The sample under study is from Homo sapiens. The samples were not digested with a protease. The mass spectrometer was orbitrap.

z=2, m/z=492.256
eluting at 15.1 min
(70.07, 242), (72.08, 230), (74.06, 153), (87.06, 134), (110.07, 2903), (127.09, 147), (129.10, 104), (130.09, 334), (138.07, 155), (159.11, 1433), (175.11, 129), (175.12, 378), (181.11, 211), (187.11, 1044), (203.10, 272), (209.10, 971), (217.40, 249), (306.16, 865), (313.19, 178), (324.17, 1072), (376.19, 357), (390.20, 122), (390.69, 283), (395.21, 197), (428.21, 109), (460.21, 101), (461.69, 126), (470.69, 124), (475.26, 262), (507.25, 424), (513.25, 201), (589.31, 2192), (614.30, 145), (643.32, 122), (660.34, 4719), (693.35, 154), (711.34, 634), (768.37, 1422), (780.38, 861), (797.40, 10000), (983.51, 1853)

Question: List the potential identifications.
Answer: SVHANVNSR (0.99)

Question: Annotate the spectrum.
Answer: 72.08 Imm-V; 87.06 Imm-N; 110.07 Imm-H; 159.11 a2; 175.12 y1; 181.11 internal HA-CO; 187.11 b2; 209.10 internal HA; 306.16 b3-H2O; 324.17 b3; 376.19 y3; 390.20 y7-H2O++; 390.69 y7-NH3++; 395.21 b4; 475.26 y4; 589.31 y5; 643.32 y6-NH3; 660.34 y6; 780.38 y7-NH3; 797.40 y7

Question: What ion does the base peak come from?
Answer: At m/z 797.40: y7, corresponding to the last 7 residues (HANVNSR), charge 1+.

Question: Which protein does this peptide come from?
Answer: Rabankyrin-5 (ANKFY1, Q9P2R3), residues 892 to 900.

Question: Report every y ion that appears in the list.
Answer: y1, y3, y4, y5, y6 and y7.